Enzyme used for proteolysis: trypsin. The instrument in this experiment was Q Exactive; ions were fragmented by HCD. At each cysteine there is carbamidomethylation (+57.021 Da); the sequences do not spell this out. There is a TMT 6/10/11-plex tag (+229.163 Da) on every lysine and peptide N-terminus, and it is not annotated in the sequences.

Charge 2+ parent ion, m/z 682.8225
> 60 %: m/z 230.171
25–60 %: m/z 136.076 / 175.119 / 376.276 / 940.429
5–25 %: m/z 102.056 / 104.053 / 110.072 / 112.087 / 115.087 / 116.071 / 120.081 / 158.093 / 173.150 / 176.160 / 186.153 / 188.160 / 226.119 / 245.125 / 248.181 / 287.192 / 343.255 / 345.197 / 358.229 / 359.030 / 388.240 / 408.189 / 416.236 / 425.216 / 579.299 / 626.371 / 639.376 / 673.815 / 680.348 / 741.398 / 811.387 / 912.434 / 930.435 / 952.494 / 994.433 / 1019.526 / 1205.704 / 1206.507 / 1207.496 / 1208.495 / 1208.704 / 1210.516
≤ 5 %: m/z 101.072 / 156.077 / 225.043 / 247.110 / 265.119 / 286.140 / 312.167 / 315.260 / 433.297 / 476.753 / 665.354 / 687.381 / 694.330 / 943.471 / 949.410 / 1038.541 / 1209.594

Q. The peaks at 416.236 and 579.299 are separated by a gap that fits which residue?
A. The separation is 163.063, consistent with tyrosine (Y) at residue mass 163.063.

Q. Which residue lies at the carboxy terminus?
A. It is arginine (R).

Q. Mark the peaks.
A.
- 102.056: immonium E
- 104.053: immonium M
- 112.087: immonium R-NH3
- 136.076: immonium Y
- 158.093: y(1)-NH3
- 175.119: y(1)
- 230.171: whole tag
- 245.125: y(2)-NH3
- 287.192: b(1)
- 388.240: a(2)
- 408.189: y(3)-NH3
- 416.236: b(2)
- 425.216: y(3)
- 579.299: b(3)
- 673.815: precursor-H2O++
- 680.348: b(4)
- 811.387: b(5)
- 912.434: a(6)
- 940.429: b(6)
- 949.410: y(7)

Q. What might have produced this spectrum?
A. GEYTMEYSR
Confidence: 0.99

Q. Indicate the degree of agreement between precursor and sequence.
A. The expected m/z is 682.8213, making the error +1.7 ppm.

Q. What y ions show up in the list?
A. y1, y3 and y7.

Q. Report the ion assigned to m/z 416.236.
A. At m/z 416.236: b(2), corresponding to the first 2 residues (GE), charge 1+.